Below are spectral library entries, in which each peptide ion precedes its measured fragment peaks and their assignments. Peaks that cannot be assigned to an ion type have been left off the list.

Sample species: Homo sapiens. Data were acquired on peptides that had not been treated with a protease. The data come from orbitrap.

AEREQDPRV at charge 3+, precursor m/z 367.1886
<pre>
84.044/9 [imm. E-H2O]
88.040/6 [imm. D]
101.072/3 [imm. Q]
102.056/10 [imm. E]
118.087/1 [y1]
173.093/11 [a2]
186.124/5 [y3++]
201.087/2 [b2]
257.163/1 [y2-NH3]
354.216/3 [y3-NH3]
357.190/3 [b3]
361.188/2 [parent-H2O+++]
371.241/100 [y3]
486.266/3 [y4]
529.239/16 [int. REQD]
586.296/4 [a5]
614.287/1 [b5]
729.318/1 [b6]
</pre>
How sure: high, 99%